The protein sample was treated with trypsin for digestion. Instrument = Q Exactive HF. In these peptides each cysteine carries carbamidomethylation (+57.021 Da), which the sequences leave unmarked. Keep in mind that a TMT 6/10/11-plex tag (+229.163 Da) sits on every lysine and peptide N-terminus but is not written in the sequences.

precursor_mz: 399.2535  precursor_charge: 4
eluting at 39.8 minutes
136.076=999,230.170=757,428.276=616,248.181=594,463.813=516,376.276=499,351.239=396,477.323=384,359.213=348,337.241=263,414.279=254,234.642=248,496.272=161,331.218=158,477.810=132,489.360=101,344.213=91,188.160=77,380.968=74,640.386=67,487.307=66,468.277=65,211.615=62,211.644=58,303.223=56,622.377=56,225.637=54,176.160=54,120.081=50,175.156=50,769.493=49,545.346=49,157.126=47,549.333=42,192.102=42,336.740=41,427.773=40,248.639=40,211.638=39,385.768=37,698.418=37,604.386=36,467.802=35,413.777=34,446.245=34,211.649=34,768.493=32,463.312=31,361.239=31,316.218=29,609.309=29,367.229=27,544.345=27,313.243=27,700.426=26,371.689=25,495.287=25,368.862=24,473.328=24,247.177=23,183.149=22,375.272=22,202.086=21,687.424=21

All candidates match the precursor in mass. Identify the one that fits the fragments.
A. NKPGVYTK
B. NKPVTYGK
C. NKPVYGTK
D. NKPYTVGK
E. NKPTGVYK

Choice A, NKPGVYTK. How many b and y ions match? 7 for A, 3 for B, 4 for C, 3 for D and 3 for E.

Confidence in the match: 0.99
Peak identities:
immonium Y	136.076
tag ion	230.170
b4++	428.276
y1	376.276
b2++	351.239
y2	477.323
b5++	477.810
b1	344.213
y3	640.386
y3-H2O	622.377
a1	316.218